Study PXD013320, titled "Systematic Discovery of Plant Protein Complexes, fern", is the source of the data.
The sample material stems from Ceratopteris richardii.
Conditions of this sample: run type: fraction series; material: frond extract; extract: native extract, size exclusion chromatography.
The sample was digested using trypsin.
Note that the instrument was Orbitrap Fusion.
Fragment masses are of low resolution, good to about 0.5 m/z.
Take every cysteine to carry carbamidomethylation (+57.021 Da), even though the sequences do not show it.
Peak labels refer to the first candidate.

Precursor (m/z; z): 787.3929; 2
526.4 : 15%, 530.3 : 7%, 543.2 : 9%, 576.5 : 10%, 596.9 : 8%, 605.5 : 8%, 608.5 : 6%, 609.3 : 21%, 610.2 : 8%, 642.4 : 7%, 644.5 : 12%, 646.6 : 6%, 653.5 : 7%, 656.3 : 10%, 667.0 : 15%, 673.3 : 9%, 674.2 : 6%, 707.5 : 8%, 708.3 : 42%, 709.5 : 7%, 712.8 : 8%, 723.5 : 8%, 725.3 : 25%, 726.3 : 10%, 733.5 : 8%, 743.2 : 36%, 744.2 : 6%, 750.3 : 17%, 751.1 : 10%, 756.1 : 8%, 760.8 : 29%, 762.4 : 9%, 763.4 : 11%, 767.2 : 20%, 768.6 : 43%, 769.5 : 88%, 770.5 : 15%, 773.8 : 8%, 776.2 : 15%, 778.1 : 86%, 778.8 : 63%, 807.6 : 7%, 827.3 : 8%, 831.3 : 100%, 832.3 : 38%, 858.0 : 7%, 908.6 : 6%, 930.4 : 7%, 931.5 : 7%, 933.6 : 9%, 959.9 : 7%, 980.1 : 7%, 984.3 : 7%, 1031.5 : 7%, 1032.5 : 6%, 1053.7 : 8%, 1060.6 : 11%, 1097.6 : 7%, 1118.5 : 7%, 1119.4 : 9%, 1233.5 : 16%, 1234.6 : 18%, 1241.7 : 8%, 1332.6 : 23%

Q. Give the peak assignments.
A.
831.3 → y7
778.1 → prec-H2O++
832.3 → y7 13C
743.2 → b7
725.3 → b7-H2O
1332.6 → y12
1233.5 → y11
667.0 → y12++
543.2 → b5
723.5 → y13++
1031.5 → y9
1118.5 → y10
930.4 → y8
744.2 → b7 13C
1032.5 → y9 13C

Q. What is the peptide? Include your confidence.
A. {"QIVDSTVPVEDM(+15.99)PK": "confident"}

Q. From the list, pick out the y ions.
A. y7, y8, y9, y10, y11, y12 and y13.

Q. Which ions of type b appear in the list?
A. b5 and b7.

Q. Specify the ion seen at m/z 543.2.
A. m/z 543.2 is labelled b5, which refers to the first 5 residues (QIVDS), charge 1+.

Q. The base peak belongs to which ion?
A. m/z 831.3 represents y7, namely the last 7 residues (PVEDMPK), charge 1+.